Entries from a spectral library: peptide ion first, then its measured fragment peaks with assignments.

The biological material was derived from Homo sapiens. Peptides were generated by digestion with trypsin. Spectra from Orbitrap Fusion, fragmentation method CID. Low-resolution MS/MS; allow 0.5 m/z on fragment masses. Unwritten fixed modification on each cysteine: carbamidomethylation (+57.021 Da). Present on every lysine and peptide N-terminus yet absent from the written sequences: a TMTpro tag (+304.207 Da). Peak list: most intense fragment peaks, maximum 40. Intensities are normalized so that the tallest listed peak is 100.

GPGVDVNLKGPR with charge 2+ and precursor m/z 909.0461
362.3	21 = b1
544.3	28 = y7^2
615.5	17 = b4
728.6	30 = y11^2
730.4	73 = b5
731.4	17 = b5 iso1
745.0	13 = b9^2
756.8	9
761.4	10 = y4
773.6	9 = b10^2
794.6	10
810.3	8
822.7	10
829.6	9 = b6
830.8	14
874.5	10 = y5
879.1	28
888.0	15
891.4	13
900.3	65 = parent-H2O^2
901.0	11
988.6	18 = y6
1087.7	100 = y7
1088.7	38 = y7 iso1
1202.8	31 = y8
1203.7	8 = y8 iso1
1455.8	36 = y11
1456.8	21 = y11 iso1
1489.0	9 = b9
1512.8	17
1587.9	21
1589.0	10
1644.9	8
1657.9	42
1658.9	29
1660.0	34
1661.0	73
1661.9	75
1662.9	73
1663.9	22
Estimated confidence: 99%

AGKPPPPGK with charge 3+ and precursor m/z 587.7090
351.8	25 = y4^2
398.6	8
399.3	11
400.4	13 = y5^2
419.2	12
433.3	100
448.8	82 = y6^2
481.9	19 = b4^2
516.5	12
552.6	20
565.2	18
566.4	17
569.3	8
570.4	6
571.8	7
572.9	11
575.6	10
576.5	7
578.5	17
579.4	9
580.7	14
581.9	12
605.4	16 = y3
606.5	8 = y3 iso1
693.7	12 = y8^2
702.5	25 = y4
703.4	7 = y4 iso1
766.3	16
767.1	9
799.5	11 = y5
800.8	16
801.7	71
802.8	75
803.7	90
804.5	23
864.6	7
865.6	44 = b3
866.7	12 = b3 iso1
896.6	37 = y6
897.6	15 = y6 iso1
Estimated confidence: 99%

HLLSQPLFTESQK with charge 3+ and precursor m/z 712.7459
433.4	20 = y1-H2O or b5-H2O^2
442.3	30 = b1 or b5^2
451.3	98 = y1
547.6	85 = b7^2
579.3	51 = y2
607.1	27
621.0	100 = b8^2
621.7	38
627.5	67 = y8^2
628.2	16
662.6	51
666.4	73 = y3
667.4	23 = y3 iso1
668.5	26 = b3
671.5	52 = b9^2
692.6	17
695.2	20
697.4	23
701.0	40
701.9	29
704.1	25
706.5	24
727.1	50
736.1	84 = b10^2
737.0	30
761.3	23
770.7	32
779.6	73 = b11^2
795.5	32 = y4
811.7	26
834.4	33
835.1	27
843.6	95 = b12^2
844.6	27
883.5	59 = b5
884.5	21 = b5 iso1
896.5	57 = y5
897.5	26 = y5 iso1
898.6	16
1043.5	20 = y6
Estimated confidence: 99%

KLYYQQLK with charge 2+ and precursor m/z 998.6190
451.3	51 = y1
564.4	17 = y2
692.5	24 = y3
717.1	18 = b6^2
737.5	52 = b1
738.5	23 = b1 iso1
803.5	23 = y4-NH3
820.6	18 = y4
847.0	34
850.5	34 = b2
884.2	32
966.8	24
970.7	25
977.3	25
979.0	24
980.8	18
983.5	26 = y5
985.5	27 = a3
989.5	19 = parent-H2O^2
990.4	56 = parent-NH3^2
1013.7	18 = b3
1146.7	28 = y6
1176.8	29 = b4
1177.7	22 = b4 iso1
1259.7	47 = y7
1260.7	35 = y7 iso1
1304.7	19 = b5
1305.9	23
1432.8	21 = b6
1433.9	26
1546.0	67 = b7
1547.0	30 = b7 iso1
1837.0	48
1838.1	78
1839.1	50
1840.1	69
1841.1	65
1842.1	100
1843.1	60
1844.1	22
Estimated confidence: 99%

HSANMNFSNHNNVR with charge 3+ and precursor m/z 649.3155
357.8	41 = b4^2
418.2	11
451.3	13
480.4	47 = b6^2
481.4	12
493.3	14
494.3	14
502.3	19 = y4
539.9	15
551.0	16
553.7	16 = b7^2
554.5	18
588.6	13
589.5	21
602.6	10
611.5	12
613.8	16
617.2	11 = y10^2
623.2	13
631.5	16
632.4	39
635.4	11
637.9	92
638.6	33
639.5	17
640.5	33
643.8	100
701.3	12
714.5	15
734.1	12
753.4	17 = y6
812.4	12
813.4	12
840.5	30 = y7
886.6	24 = b13^2
887.5	16
895.7	25
896.6	22
987.6	12 = y8
1101.5	11 = y9
Estimated confidence: 99%

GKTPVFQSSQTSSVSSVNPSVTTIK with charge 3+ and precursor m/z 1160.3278
451.4	17 = y1
665.6	10 = y3
766.6	25 = y4
767.6	10 = y4 iso1
835.4	9 = b10^2
886.2	9
929.3	10 = b12^2
963.9	14
972.9	15 = b13^2
1013.5	54 = y17^2 or b14-H2O^2
1014.3	17
1022.4	33 = b14^2
1023.3	12
1049.8	61 = y7
1050.7	43 = y7 iso1
1051.7	12
1066.0	37 = b15^2
1066.8	14
1091.8	17 = b5
1100.4	29
1101.2	14
1109.5	14 = b16^2
1149.9	34 = b17-H2O^2
1207.8	13
1216.1	100 = b18^2
1216.9	66
1263.9	9
1348.7	15
1349.7	21
1350.8	9
1357.7	16 = b21^2
1358.5	10
1408.5	14
1436.9	25 = y11
1437.9	23 = y11 iso1
1506.3	14
1507.0	15
1515.3	15 = b24^2
1516.1	13
1663.7	12
Estimated confidence: 99%